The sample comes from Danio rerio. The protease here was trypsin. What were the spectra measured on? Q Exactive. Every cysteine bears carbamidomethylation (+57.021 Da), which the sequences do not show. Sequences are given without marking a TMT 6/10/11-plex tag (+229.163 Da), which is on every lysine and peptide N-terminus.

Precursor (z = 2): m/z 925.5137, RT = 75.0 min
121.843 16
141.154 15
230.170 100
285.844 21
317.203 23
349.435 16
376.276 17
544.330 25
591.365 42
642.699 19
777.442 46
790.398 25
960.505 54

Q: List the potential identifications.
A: SVQMDGLLWGASK (prob. 99%)

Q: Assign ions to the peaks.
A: y1 376.276; y4 591.365; y5 777.442; b1 317.203; b3 544.330; b5 790.398; b7 960.505; intact tag 230.170

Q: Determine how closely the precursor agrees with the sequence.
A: Against the calculated m/z of 925.5160, the error is -2.4 ppm.